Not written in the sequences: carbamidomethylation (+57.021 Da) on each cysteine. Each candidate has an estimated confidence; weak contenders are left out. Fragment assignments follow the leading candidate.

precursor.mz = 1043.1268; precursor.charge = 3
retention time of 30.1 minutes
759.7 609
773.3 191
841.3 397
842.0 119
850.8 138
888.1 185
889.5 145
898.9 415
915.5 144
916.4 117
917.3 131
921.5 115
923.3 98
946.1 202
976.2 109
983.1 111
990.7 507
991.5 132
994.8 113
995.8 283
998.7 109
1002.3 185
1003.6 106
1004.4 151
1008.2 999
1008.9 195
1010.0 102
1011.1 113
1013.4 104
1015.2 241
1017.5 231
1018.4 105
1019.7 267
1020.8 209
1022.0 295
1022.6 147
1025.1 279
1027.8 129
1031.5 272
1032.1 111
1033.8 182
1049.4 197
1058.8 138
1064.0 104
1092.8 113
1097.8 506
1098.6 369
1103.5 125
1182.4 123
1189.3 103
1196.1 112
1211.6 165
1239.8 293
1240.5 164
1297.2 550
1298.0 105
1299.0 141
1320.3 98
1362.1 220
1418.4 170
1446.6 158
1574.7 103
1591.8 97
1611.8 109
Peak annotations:
m/z 773.3: y6
m/z 759.7: y13^2+
m/z 841.3: y14^2+ +Y
m/z 1097.8: y19^2+
m/z 1211.6: y21^2+ +NI
m/z 1297.2: y23^2+ +NG
m/z 1418.4: y25^2+ +LE
m/z 1446.6: b13
m/z 915.5: b8-H2O
Rank 1: EYLENGNIVNSVNYPNCSMGVCN[+0.9840]SVHR 0.75; else EYLENGNIVNSVNYPN[+0.9840]CSMGVCNSVHR 0.10; else another sequence or form 0.15
Too few site-determining ions to place the modification firmly.
Measured neutral mass: 3126.359 Da

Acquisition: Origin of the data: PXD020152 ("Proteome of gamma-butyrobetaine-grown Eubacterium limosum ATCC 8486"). Sample species: Eubacterium limosum. Recorded for this sample: strain: ATCC 8486; genome: CP019962.1; material: cells; treatment: gamma-butyrobetaine as growth substrate; dose: 50 mM; medium: defined anaerobic low salt medium. Digestion protease: trypsin. Source instrument: Orbitrap Fusion. Low-resolution MS/MS; allow 0.5 m/z on fragment masses.